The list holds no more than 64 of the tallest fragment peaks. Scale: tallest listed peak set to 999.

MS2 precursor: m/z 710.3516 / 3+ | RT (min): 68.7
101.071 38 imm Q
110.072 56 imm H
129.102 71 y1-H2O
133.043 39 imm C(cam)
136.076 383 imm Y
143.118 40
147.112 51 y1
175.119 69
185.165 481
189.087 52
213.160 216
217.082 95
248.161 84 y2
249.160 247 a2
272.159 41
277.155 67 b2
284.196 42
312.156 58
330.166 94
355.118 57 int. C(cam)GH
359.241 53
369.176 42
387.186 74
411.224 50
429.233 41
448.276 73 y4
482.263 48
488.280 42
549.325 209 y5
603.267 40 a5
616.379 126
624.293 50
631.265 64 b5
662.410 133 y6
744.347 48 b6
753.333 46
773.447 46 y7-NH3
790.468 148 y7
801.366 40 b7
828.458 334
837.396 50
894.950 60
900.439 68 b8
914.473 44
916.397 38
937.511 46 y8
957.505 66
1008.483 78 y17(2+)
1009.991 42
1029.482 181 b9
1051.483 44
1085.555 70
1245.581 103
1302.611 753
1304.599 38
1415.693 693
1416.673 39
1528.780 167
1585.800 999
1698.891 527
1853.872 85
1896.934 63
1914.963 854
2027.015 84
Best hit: IYC(cam)GHIGVEYM(ox)QITSLTK, confident
Molecular formula: C94H149N23O29S2
Explained intensity: 25%
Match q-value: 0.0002
Protein's organism: Drosophila melanogaster
Neutral mass: 2128.033 Da
Order not shown by the fragments: C3-H5, S15-L16
Likely co-fragmented peptide: VLSELGILGC(cam)QEPDKEALR (3+, m/z 709.71): y1 175.12, b2 213.16, y3 359.24, b4 429.23, y4 488.28, y5 616.38, y7 828.46, y8 957.51, y9 1085.56, y11 1302.61, y12 1415.69, y13 1528.78, y14 1585.80, y15 1698.89, y17 1914.96

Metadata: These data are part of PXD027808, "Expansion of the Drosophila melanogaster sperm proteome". Sample source (organism): Drosophila melanogaster. Sample conditions: strain: w1118; material: sperm from seminal vesicles; time: 7 days old; medium: cornmeal medium. Cleavage enzyme: trypsin. Instrument of acquisition: Q Exactive.